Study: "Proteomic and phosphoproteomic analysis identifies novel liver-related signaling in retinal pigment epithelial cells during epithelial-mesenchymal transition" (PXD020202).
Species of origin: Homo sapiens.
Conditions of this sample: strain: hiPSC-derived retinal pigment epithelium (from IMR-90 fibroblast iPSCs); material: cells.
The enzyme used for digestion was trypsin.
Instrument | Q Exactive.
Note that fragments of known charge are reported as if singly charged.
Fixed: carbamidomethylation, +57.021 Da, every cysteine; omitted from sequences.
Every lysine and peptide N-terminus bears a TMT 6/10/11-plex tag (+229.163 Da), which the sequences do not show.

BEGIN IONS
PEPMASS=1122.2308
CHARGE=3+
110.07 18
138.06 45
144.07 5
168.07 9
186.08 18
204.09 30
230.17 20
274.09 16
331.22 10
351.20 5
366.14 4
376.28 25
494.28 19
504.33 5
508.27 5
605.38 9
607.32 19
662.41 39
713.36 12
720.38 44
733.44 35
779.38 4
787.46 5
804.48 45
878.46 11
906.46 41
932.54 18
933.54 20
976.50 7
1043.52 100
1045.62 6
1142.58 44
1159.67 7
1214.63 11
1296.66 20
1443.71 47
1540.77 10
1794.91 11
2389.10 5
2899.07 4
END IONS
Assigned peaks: {"b6": 1043.52, "b10": 1443.71, "y6": 804.48, "b7": 1142.58, "b4": 720.38, "b5": 906.46, "y4": 662.41, "y5": 733.44, "y1": 376.28, "y7 isotope": 933.54, "intact tag": 230.17, "b9-H2O": 1296.66, "b2": 494.28, "b8^2": 607.32, "y7": 932.54, "immonium H": 110.07, "b10-H2O^2": 713.36, "a5": 878.46, "b11": 1540.77, "b1": 331.22, "y3": 605.38, "y9": 1159.67, "y8": 1045.62, "y2": 504.33, "y6-NH3": 787.46}
Top hit: TYPEWHVATEPVAT(ph)WQNIQAAGTQK
Assignment confidence: 80%
Lower-ranked matches: TYPEWHVAT(ph)EPVATWQNIQAAGTQK (confidence 15%)
Protein match: Deoxyguanosine kinase, mitochondrial (DGUOK, Q16854); Position in protein: 61-85; Observed mass: 3363.671 Da